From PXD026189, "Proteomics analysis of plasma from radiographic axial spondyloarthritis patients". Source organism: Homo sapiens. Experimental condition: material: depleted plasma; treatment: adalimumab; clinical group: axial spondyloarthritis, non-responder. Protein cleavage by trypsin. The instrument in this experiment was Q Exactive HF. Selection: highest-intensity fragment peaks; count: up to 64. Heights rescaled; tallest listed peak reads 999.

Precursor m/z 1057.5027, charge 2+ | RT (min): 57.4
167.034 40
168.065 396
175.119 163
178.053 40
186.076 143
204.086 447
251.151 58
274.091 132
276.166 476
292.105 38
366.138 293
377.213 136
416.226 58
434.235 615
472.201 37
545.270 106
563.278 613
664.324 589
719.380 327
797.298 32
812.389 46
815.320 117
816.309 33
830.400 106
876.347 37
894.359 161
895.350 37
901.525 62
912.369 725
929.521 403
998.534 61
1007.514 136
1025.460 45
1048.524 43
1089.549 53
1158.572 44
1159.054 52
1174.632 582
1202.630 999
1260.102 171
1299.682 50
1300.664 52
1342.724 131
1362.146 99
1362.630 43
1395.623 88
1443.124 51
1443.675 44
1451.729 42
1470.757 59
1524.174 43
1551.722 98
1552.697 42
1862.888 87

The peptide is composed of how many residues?
It has 18 residues.

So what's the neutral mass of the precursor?
The calculation (m/z − 1.00728) × 2 returns 2112.991 Da.

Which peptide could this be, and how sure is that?
YGQTIRPIC[Carbamidomethyl]LPC[Trioxidation]TEGTTR
Assignment confidence: 90%

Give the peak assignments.
175.119: y1, 276.166: y2, 377.213: y3, 416.226: y4-H2O, 434.235: y4, 545.270: b9(2+), 563.278: b5, 664.324: y6, 719.380: b6, 797.298: y7-H2O, 815.320: y7, 894.359: y8-H2O, 895.350: y8-NH3, 901.525: a8, 912.369: y8, 929.521: b8, 1025.460: y9, 1089.549: b9, 1174.632: a10, 1202.630: b10, 1299.682: b11, 1395.623: y12, 1551.722: b13

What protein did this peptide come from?
Complement factor B (CFB, P00751), residues 588 to 605.